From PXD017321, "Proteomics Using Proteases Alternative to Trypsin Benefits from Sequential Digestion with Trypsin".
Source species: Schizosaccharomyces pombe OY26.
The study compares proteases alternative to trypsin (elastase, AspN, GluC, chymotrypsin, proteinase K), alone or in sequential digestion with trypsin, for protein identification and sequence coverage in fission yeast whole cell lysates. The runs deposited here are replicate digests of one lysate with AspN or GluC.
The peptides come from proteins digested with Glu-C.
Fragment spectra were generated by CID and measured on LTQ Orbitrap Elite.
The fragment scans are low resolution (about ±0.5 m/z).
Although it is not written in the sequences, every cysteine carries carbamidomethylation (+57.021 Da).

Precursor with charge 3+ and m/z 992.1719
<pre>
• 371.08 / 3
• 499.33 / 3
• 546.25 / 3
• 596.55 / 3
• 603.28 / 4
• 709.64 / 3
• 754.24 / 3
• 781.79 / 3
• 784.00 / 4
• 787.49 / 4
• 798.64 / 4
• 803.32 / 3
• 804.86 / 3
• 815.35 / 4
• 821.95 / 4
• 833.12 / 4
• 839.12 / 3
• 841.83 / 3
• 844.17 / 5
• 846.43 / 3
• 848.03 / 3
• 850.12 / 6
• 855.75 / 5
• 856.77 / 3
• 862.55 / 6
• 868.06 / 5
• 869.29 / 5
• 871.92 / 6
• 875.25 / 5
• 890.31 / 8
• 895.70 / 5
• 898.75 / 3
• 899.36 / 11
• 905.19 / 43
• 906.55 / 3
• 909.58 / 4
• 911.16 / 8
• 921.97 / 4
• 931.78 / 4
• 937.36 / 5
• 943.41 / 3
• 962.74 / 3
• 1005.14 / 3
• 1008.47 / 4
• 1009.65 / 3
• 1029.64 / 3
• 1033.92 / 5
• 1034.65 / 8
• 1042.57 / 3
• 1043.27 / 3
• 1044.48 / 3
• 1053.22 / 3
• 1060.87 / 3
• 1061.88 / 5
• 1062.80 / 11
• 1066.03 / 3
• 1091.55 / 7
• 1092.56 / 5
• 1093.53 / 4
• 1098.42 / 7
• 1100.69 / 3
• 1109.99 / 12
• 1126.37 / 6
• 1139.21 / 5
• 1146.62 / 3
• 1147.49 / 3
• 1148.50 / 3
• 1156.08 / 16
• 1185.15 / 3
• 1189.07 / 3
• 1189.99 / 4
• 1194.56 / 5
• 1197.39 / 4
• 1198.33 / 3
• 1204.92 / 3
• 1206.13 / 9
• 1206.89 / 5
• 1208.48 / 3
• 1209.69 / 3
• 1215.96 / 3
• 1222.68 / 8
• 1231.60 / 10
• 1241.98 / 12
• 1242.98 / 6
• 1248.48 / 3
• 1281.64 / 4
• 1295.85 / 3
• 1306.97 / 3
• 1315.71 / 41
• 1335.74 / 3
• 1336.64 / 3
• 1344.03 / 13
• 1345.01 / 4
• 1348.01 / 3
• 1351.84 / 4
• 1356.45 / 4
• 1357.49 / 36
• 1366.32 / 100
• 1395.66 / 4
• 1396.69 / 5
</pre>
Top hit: (pyro)-QIECPLKGVTLLNSPRYNKDTAFTPE
Confidence in the match: very strong
Alternatives: none close
Mods: cyclisation to pyroglutamate on the N-terminus
Elemental formula: C132H208N34O42S
Monoisotopic mass: 2973.4906 Da
Mass error: +1.1 ppm
Bonds covered: 9 of 25
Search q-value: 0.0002
Protein match: NAD-dependent malic enzyme (mae2, P40375)
Position in protein: 8-33
Stretches of unproven order: Q1-C4, P5-G8, T10-L11, N13-D20, F23-T24, P25-E26
Fragment ions:
- 890.31: y8-H2O
- 909.58: b8
- 911.16: b24^3
- 1008.47: b9
- 1009.65: b9 M+1
- 1156.08: b20^2
- 1206.13: b21^2
- 1222.68: b11
- 1231.60: y22^2
- 1241.98: b22^2
- 1335.74: b12
- 1336.64: b12 M+1